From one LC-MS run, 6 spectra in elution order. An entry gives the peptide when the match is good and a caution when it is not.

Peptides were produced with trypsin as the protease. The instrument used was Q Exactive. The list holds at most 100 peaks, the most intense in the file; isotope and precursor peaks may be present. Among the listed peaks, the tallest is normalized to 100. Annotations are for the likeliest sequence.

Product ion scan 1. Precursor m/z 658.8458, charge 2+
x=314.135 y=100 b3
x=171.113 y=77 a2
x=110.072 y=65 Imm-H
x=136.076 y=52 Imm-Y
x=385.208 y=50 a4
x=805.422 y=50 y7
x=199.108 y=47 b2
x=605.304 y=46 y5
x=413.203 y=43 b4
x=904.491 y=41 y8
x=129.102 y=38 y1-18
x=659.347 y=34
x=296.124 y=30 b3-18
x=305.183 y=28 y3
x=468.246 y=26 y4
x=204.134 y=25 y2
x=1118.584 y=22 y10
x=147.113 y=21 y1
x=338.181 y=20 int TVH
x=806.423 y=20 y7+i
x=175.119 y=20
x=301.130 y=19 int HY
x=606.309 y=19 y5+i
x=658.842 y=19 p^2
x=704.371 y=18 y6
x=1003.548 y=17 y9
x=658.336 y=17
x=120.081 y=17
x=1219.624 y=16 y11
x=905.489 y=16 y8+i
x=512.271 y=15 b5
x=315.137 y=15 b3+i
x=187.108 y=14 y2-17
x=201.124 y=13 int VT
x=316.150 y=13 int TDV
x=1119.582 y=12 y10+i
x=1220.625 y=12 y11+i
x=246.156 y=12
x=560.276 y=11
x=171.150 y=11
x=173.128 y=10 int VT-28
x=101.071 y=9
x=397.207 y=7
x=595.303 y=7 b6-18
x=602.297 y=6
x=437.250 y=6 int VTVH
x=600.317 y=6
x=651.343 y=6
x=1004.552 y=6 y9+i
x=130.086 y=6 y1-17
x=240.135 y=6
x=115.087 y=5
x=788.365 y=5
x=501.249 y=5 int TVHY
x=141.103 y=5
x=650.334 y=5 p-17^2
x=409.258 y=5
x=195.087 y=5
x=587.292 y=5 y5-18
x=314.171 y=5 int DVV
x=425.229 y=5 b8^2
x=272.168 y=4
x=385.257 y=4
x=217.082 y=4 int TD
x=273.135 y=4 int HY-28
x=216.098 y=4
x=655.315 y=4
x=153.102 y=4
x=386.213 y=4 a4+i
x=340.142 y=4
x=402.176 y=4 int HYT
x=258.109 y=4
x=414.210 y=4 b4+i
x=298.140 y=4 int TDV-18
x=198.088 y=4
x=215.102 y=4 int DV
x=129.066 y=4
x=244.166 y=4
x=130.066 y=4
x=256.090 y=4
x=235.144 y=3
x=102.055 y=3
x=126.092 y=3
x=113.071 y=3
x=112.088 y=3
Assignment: PTDVVTVHYTGK, probability 99%
Modifications: none; Monoisotopic mass: 1315.6772 Da; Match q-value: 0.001; Residues the ladder does not order: none

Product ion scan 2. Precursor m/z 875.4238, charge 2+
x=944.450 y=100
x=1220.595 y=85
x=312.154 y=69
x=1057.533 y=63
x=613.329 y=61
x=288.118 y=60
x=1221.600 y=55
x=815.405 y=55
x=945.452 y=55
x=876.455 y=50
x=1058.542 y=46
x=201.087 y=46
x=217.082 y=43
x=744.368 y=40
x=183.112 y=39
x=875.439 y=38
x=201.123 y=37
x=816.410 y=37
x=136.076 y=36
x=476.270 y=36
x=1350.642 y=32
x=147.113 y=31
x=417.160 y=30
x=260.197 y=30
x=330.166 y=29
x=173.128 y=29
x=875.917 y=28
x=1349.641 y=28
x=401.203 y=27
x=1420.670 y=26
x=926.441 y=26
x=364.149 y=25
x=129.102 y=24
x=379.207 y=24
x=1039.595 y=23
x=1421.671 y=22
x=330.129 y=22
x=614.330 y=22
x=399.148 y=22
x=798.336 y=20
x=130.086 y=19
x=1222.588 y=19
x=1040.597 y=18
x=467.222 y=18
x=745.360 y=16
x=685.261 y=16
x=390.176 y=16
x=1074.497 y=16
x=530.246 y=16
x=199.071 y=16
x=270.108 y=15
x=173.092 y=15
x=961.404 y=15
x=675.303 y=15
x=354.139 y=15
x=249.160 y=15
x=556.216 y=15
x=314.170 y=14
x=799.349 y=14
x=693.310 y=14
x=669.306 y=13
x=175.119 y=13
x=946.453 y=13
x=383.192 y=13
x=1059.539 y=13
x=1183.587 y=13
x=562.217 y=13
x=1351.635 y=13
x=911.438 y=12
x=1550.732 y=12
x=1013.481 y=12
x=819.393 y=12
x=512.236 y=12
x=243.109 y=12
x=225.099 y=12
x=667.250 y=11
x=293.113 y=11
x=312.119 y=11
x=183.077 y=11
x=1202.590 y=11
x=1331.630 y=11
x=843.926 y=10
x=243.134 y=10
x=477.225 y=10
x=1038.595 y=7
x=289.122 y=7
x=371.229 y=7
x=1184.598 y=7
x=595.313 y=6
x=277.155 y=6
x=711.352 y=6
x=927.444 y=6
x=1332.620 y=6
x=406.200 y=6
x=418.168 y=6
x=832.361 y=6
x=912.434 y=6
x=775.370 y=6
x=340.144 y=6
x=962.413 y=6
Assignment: unidentified

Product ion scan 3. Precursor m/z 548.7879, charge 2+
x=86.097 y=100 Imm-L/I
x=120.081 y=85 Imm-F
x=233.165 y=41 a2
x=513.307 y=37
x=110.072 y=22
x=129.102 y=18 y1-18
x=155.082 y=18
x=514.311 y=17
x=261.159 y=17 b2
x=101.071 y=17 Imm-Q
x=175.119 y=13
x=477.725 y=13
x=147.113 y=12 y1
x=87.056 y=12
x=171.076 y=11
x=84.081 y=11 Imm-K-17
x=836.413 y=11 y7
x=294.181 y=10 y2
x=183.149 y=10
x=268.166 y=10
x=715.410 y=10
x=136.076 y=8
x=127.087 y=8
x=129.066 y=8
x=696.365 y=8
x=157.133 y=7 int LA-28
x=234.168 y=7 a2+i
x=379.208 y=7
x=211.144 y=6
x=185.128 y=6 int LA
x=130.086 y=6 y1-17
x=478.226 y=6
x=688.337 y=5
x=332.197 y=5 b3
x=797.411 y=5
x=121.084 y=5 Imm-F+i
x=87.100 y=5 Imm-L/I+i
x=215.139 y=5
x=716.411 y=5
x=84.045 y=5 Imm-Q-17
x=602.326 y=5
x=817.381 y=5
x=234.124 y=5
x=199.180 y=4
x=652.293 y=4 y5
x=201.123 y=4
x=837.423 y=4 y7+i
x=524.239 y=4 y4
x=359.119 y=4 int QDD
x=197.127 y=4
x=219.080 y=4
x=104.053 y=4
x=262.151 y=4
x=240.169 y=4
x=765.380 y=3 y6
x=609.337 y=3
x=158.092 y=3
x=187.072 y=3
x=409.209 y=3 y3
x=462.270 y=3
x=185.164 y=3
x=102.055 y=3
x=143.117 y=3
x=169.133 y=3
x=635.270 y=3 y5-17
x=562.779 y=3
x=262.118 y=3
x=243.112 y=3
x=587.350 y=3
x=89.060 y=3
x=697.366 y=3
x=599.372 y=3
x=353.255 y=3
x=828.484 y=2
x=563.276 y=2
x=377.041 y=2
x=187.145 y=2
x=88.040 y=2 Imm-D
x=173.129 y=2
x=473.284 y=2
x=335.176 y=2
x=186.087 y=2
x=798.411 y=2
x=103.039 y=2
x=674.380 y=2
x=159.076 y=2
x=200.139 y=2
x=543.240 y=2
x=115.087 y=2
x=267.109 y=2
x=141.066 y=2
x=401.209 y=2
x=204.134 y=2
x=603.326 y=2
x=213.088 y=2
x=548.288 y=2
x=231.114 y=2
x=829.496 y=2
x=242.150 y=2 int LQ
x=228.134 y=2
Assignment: FLALQDDFK, probability 95%
Modifications: none; Monoisotopic mass: 1095.5601 Da; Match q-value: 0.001; Residues the ladder does not order: F1-L2

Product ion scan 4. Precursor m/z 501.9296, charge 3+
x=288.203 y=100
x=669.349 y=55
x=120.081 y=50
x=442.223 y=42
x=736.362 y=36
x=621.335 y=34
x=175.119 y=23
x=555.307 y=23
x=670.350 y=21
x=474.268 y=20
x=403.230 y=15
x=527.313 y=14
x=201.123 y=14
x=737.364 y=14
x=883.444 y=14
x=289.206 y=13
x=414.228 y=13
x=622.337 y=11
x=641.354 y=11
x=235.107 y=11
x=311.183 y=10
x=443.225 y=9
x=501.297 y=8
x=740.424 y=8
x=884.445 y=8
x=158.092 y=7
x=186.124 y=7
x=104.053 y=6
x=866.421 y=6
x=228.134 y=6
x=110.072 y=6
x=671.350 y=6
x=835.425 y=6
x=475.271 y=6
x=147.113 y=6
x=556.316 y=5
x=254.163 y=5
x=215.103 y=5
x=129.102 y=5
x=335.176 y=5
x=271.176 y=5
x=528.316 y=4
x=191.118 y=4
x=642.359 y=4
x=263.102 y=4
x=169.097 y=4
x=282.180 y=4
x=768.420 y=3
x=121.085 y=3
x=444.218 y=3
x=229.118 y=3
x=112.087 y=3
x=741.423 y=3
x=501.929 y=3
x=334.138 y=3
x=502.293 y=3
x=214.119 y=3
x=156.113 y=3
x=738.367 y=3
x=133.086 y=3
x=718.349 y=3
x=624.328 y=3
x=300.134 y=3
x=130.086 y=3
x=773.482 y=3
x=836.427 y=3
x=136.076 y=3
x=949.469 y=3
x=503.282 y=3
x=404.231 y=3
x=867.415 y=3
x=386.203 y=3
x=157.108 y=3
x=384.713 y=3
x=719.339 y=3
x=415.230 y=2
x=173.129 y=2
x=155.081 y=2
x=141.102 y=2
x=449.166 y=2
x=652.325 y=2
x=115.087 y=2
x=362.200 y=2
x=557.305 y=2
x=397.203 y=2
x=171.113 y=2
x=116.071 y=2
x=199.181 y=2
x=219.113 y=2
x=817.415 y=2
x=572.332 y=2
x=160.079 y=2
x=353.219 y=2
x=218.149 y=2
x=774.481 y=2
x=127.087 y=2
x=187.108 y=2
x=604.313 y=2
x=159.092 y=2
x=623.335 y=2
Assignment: no reliable match

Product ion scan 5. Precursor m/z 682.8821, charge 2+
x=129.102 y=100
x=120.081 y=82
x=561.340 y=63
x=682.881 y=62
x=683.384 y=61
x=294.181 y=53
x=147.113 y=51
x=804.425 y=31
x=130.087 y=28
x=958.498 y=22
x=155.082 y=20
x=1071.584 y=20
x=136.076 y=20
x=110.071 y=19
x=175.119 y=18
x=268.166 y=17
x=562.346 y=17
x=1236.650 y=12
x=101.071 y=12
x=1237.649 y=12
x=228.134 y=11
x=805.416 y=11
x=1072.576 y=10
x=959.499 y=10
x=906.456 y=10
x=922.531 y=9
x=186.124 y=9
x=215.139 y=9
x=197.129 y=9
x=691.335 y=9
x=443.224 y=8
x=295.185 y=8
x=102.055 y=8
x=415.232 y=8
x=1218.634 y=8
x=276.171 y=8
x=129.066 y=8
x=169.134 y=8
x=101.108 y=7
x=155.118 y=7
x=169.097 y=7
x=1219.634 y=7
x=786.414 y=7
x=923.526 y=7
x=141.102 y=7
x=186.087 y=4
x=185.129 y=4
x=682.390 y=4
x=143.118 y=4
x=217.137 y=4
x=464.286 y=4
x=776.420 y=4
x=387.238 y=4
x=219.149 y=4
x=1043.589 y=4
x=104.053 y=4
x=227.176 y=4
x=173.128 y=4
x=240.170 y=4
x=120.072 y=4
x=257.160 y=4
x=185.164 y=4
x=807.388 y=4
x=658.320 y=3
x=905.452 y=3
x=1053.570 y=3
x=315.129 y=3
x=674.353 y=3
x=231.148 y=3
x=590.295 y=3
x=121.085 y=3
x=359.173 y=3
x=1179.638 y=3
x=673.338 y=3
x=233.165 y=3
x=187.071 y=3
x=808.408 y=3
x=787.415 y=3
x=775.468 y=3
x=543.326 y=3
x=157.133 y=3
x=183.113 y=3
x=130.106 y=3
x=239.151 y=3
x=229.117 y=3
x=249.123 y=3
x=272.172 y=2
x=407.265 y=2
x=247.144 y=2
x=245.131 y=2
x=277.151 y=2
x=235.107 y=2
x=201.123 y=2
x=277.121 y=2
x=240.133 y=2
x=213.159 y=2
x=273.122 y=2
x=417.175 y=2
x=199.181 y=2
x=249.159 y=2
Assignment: not identified

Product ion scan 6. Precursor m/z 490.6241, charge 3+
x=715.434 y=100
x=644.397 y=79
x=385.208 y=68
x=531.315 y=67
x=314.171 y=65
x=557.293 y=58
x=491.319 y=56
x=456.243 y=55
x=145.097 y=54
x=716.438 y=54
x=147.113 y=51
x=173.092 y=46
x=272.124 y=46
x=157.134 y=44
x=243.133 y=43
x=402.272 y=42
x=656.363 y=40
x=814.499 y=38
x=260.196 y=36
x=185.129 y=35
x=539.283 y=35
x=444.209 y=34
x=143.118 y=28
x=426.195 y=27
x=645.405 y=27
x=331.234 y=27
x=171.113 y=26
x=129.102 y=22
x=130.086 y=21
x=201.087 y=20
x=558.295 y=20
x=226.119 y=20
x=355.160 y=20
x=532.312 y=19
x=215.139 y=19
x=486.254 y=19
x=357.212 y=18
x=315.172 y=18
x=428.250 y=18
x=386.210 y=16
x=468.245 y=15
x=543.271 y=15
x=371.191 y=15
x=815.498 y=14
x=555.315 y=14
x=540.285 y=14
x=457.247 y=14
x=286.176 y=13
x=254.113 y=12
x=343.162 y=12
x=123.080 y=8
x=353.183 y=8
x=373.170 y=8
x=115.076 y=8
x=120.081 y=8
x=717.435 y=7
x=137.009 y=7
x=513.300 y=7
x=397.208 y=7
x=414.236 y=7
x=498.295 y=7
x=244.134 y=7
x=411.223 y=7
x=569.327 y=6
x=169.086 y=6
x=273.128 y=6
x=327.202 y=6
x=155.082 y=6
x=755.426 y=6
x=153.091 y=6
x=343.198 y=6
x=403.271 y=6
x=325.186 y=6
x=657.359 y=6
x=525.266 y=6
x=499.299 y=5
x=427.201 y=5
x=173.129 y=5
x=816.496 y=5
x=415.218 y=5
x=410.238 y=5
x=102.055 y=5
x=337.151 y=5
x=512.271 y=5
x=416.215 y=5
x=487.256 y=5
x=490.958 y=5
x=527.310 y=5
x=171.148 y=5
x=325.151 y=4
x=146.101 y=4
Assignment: no confident match